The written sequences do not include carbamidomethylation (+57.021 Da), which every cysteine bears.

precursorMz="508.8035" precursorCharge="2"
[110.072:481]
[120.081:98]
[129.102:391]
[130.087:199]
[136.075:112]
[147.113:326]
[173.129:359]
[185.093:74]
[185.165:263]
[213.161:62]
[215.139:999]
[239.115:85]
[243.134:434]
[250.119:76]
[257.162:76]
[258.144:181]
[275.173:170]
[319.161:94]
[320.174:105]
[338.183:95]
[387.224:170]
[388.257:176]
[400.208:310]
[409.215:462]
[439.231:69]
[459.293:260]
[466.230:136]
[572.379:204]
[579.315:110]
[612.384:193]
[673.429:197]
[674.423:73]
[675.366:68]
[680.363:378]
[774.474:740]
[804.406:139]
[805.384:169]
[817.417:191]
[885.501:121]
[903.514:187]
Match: LETTLALQK (prob. 0.99)
Mods: none
Calculated monoisotopic mass: 1015.5914 Da
Share of listed intensity explained: 53%
Cleavages seen: 8 of 8
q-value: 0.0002
Annotation: 215.139 -> a2, 774.474 -> y7, 243.134 -> b2, 129.102 -> y1-H2O, 147.113 -> y1, 459.293 -> y4, 572.379 -> y5, 130.087 -> y1-NH3, 673.429 -> y6, 903.514 -> y8, 258.144 -> y2-NH3, 388.257 -> y3, 387.224 -> internal-TTLA, 275.173 -> y2, 885.501 -> y8-H2O, 257.162 -> y2-H2O
Apparently also in the isolation window: SLHTLFGDK, 2+, precursor 509.27. Ions: 319.161 -> y3, 338.183 -> b3, 439.231 -> b4, 466.230 -> y4, 579.315 -> y5, 680.363 -> y6, 817.417 -> y7

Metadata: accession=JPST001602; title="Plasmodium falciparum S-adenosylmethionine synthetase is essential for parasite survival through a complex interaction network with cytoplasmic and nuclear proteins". Sample conditions: organism: Plasmodium falciparum; strain: NF54; extract: streptavidin pull-down of biotinylated proteins; method: nanoLC-MS/MS Orbitrap Exploris 480 DDA positive mode. Protease used: trypsin. Peptides were fragmented with HCD.